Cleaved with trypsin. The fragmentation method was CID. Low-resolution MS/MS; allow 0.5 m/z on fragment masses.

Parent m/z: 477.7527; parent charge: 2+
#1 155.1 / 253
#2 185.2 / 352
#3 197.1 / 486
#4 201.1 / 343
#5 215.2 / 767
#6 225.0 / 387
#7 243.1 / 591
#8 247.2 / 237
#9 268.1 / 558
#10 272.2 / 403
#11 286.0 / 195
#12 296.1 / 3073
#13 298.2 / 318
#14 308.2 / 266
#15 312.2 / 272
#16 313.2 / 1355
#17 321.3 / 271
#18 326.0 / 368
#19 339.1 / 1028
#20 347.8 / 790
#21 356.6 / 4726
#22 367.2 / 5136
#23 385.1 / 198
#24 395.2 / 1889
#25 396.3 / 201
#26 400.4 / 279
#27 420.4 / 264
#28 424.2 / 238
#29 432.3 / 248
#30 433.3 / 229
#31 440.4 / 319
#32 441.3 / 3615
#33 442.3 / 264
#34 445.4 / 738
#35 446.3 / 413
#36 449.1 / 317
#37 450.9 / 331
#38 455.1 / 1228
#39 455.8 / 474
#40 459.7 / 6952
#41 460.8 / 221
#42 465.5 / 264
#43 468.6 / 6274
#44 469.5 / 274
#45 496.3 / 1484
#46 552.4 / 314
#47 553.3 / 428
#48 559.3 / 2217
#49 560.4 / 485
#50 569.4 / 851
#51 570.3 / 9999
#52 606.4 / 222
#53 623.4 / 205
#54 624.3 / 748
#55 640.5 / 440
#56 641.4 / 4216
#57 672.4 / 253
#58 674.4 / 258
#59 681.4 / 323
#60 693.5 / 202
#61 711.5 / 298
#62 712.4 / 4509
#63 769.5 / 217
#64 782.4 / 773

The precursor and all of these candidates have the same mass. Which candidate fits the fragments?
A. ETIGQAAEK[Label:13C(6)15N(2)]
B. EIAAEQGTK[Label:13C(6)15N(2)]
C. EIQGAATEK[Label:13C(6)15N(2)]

B fits best. Number of matched b and y ions: 1 for A, 11 for B and 7 for C.

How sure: almost certain, 99%
Identified fragments:
* 155.1 = y1 +K[Label:13C(6)15N(2)]
* 313.2 = y3 +GT
* 441.3 = y4 +Q
* 570.3 = y5 +E
* 641.4 = y6 +A
* 712.4 = y7 +A
* 356.6 = y7^2
* 243.1 = b2 +EI
* 385.1 = b4 +AA
* 424.2 = y4-17
* 552.4 = y5-18
* 623.4 = y6-18
* 296.1 = b3-18
* 367.2 = b4-18
* 496.3 = b5-18
* 782.4 = b8-18
* 215.2 = a2
* 468.6 = prec-18^2
* 442.3 = y4 iso1